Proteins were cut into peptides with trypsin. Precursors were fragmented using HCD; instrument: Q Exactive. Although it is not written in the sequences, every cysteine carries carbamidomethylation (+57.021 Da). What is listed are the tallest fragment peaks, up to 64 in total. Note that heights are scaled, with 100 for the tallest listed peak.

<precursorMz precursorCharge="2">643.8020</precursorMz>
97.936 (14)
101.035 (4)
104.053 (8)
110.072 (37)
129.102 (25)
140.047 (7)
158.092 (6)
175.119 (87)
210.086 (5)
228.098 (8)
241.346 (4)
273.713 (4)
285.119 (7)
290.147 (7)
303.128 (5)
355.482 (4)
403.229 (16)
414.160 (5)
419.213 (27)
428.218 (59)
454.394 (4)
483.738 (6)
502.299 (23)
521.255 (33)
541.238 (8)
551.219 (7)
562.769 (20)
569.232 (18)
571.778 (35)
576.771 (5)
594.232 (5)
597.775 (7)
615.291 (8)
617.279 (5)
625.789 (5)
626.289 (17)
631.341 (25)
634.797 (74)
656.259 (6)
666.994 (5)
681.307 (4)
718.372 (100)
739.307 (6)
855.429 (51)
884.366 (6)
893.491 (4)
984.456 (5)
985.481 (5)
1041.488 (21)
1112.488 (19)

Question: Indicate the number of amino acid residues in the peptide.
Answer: The peptide is 12 residues long.

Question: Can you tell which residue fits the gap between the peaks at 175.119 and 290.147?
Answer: The match is aspartate (D): gap 115.028, residue mass 115.027.

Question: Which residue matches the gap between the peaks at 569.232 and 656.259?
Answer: The difference is 87.027, which corresponds to serine (S), residue mass 87.032.

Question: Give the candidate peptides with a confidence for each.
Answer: GSTGEHSEVIDR
Confidence: almost certain, 99%

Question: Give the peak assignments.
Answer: 175.12: y1+; 290.15: y2+; 403.23: y3+; 502.30: y4+; 631.34: y5+; 718.37: y6+; 855.43: y7+; 428.22: y7++; 1041.49: y9+; 521.26: y9++; 571.78: y10++; 615.29: y11++; 303.13: b4+; 569.23: b6+; 285.12: b6++; 656.26: b7+; 884.37: b9+; 1112.49: b11+; 158.09: y1-NH3+; 419.21: y7-H2O++; 483.74: y8-H2O++; 562.77: y10-H2O++; 228.10: b3-H2O+; 414.16: b5-H2O+; 551.22: b6-H2O+; 541.24: a6+; 634.80: p-H2O++; 110.07: immonium H